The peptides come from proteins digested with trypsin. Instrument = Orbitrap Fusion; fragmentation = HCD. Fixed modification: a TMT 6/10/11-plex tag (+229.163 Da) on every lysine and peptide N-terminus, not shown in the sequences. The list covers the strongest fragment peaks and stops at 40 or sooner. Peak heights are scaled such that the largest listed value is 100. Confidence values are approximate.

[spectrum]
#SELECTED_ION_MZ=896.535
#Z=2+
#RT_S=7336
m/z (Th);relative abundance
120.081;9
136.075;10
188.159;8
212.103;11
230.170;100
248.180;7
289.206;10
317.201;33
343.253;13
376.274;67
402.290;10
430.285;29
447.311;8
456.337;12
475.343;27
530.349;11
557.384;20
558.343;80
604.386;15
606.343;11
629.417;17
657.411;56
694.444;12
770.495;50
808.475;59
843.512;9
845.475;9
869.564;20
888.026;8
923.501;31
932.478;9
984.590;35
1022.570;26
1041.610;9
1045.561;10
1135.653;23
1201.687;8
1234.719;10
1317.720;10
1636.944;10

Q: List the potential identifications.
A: SLQVLVDGFEVK
Confidence: very high, 99%

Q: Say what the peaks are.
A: 120.081: imm F | 230.170: cleaved tag | 289.206: a(1) | 317.201: b(1) | 376.274: y(1) | 402.290: a(2) | 430.285: b(2) | 475.343: y(2) | 530.349: a(3) | 558.343: b(3) | 604.386: y(3) | 629.417: a(4) | 657.411: b(4) | 770.495: b(5) | 808.475: y(5) | 869.564: b(6) | 888.026: precursor-NH3 2+ | 923.501: y(6) | 984.590: b(7) | 1022.570: y(7) | 1041.610: b(8) | 1135.653: y(8) | 1234.719: y(9) | 1317.720: b(10)

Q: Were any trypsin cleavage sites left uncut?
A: None.

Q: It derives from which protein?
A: Hemolectin (Hml, Q9U5D0), residues 3120 to 3131.